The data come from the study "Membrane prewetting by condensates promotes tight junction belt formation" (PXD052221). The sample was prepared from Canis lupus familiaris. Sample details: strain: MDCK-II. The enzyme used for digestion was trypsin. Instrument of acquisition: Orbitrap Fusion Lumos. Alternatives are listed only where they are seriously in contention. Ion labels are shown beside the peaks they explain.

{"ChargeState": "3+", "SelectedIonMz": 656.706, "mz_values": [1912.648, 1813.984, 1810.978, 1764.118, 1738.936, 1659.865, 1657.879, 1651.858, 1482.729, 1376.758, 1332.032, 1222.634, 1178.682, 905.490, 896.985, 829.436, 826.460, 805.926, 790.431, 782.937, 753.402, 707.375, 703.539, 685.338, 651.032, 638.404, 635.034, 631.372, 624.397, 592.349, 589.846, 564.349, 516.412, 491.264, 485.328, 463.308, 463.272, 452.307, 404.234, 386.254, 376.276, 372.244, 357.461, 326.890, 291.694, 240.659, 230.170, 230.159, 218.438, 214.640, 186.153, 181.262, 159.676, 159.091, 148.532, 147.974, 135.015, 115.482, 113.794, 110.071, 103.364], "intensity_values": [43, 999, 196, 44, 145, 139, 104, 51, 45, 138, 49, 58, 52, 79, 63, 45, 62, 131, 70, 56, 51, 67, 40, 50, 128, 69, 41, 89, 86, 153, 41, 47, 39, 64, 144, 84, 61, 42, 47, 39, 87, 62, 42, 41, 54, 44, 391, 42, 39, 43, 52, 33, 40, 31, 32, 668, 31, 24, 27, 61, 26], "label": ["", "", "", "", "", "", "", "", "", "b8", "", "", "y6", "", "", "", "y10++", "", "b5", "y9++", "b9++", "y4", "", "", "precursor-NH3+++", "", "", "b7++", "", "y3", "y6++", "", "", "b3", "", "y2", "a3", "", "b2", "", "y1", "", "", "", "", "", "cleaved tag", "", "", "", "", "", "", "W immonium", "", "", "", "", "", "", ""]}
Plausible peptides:
#1 (tmt)-SSSWINK(tmt)DESK(tmt) [near certain, 99%]
Molecular formula: C78[13C]12H145N18[15N]3O27 | Calculated mass: 1967.0932 Da | Explained intensity: 29% | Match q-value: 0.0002 | Residues the ladder does not order: W4-I5, N6-K7